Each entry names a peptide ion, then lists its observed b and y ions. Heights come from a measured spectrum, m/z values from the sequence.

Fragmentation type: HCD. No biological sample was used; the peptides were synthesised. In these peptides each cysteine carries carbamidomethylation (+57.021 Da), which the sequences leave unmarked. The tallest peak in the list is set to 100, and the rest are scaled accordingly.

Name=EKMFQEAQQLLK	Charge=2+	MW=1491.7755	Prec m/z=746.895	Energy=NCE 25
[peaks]
	(147.11 55%) <y1>
	(258.14 45%) <b2>
	(260.20 55%) <y2>
	(373.28 27%) <y3>
	(389.19 100%) <b3>
	(501.34 27%) <y4>
	(536.25 32%) <b4>
	(560.76 18%) <b9^2+>
	(617.30 23%) <b10^2+>
	(618.33 9%) <y10^2+>
	(629.40 27%) <y5>
	(664.31 18%) <b5>
	(673.84 9%) <b11^2+>
	(682.37 50%) <y11^2+>
	(700.44 55%) <y6>
	(793.35 14%) <b6>
	(829.48 64%) <y7>
	(864.39 9%) <b7>
	(957.54 59%) <y8>
	(992.45 9%) <b8>
	(1104.60 86%) <y9>
	(1120.51 9%) <b9>
	(1233.59 18%) <b10>
	(1235.65 95%) <y10>
	(1346.68 18%) <b11>
END

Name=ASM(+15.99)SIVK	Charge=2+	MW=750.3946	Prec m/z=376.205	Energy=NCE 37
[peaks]
	(147.11 100%) <y1>
	(159.08 25%) <b2>
	(246.18 86%) <y2>
	(306.11 1%) <b3>
	(359.27 13%) <y3>
	(393.14 3%) <b4>
	(446.30 47%) <y4>
	(593.33 15%) <y5>
	(680.36 11%) <y6>
END

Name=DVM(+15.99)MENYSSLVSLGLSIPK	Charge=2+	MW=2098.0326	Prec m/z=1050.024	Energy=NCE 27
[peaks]
	(147.11 6%) <y1>
	(215.10 6%) <b2>
	(244.17 86%) <y2>
	(357.25 21%) <y3>
	(362.14 77%) <b3>
	(444.28 27%) <y4>
	(493.18 21%) <b4>
	(557.37 13%) <y5>
	(614.39 48%) <y6>
	(622.22 19%) <b5>
	(727.47 16%) <y7>
	(736.26 12%) <b6>
	(814.50 65%) <y8>
	(899.33 42%) <b7>
	(913.57 42%) <y9>
	(942.98 10%) <y17^2+>
	(986.36 6%) <b8>
	(1026.66 24%) <y10>
	(1113.69 37%) <y11>
	(1186.48 6%) <b10>
	(1200.72 100%) <y12>
	(1285.54 13%) <b11>
	(1363.78 36%) <y13>
	(1477.83 51%) <y14>
	(1606.87 20%) <y15>
	(1737.91 19%) <y16>
END

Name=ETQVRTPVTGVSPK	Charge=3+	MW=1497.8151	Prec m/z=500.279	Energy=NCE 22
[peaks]
	(231.10 7%) <b2>
	(244.17 4%) <y2>
	(294.67 28%) <y6^2+>
	(331.20 5%) <y3>
	(358.19 2%) <b6^2+>
	(359.16 2%) <b3>
	(392.73 21%) <y8^2+>
	(406.72 2%) <b7^2+>
	(430.27 5%) <y4>
	(443.26 4%) <y9^2+>
	(456.25 4%) <b8^2+>
	(487.29 35%) <y5>
	(506.77 2%) <b9^2+>
	(521.31 73%) <y10^2+>
	(570.84 41%) <y11^2+>
	(588.34 100%) <y6>
	(634.87 42%) <y12^2+>
	(685.39 5%) <y13^2+>
	(687.40 8%) <y7>
	(715.37 2%) <b6>
	(784.46 14%) <y8>
	(885.50 2%) <y9>
	(911.49 1%) <b8>
END